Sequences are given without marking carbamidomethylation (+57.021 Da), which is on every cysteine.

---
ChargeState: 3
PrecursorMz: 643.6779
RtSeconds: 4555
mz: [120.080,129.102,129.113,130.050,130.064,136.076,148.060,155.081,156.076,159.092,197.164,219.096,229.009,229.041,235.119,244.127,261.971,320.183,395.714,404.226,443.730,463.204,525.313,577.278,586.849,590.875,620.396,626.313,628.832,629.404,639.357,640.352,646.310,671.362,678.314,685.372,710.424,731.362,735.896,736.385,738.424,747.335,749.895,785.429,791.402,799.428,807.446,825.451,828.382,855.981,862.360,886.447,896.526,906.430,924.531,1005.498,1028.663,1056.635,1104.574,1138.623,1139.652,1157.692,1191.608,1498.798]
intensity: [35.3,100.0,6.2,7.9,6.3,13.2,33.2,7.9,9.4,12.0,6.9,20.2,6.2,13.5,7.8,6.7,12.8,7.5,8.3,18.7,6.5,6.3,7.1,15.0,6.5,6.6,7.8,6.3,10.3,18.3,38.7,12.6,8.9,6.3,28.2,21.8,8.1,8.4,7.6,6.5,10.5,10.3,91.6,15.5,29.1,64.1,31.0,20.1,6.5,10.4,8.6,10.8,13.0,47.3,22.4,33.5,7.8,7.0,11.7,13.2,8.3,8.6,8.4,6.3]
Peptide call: KLELSDNRVSGGLEVLAE
Confidence in the match: highly likely
Modifications: none; Intensity explained: 26%; Cleavages seen: 6 of 17; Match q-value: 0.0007; Organism: Homo sapiens; Precursor neutral mass: 1928.012 Da; Stretches of unproven order: K1-G12
Fragment annotation:
y1+	148.060
y2+	219.096
b12++	628.832
b13++	685.372
b14+	1498.798
b14++	749.895
b15++	799.428
b16++	855.981
y1-H2O+	130.050
internal-VSG	244.127
immonium R	129.113
Another precursor seems to contribute: RVPTANVSVVDLTCRLE (3+, m/z 643.68): b5+ 525.313, y4+ 577.278, b6+ 639.357, b7+ 738.424, y6+ 791.402, b8+ 825.451, y7+ 906.430, y8+ 1005.498, y9+ 1104.574, b11+ 1138.623, y10+ 1191.608

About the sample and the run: The sample originates from Homo sapiens. The sample: material: frontal cortex; clinical group: Alzheimer's disease. Cleavage enzyme: Lys-N. Precursors were fragmented using HCD; instrument: Orbitrap Eclipse.